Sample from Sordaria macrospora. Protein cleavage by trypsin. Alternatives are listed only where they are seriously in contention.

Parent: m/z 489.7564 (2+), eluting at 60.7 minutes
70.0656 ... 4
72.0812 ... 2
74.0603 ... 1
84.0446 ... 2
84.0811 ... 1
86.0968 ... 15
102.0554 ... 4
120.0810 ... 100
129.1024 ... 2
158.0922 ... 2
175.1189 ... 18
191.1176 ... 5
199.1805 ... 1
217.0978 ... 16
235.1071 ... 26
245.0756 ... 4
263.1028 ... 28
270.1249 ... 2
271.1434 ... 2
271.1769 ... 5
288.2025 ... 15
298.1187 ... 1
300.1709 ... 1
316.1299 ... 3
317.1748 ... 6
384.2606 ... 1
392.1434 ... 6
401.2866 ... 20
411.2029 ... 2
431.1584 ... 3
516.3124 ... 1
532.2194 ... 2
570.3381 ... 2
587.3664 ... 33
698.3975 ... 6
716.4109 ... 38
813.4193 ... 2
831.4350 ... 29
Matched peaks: 175.1189 = y1 | 288.2025 = y2 | 587.3664 = y4 | 245.0756 = b2 | 392.1434 = b3 | 158.0922 = y1-NH3 | 271.1769 = y2-NH3 | 570.3381 = y4-NH3 | 300.1709 = internal LW | 84.0446 = imm(E-H2O) | 86.0968 = imm(L/I) | 102.0554 = imm(E) | 120.0810 = imm(F)
Best hit: DEFLWLR
Confidence: 55%
Lower-ranked matches: DEFWLLR (25%)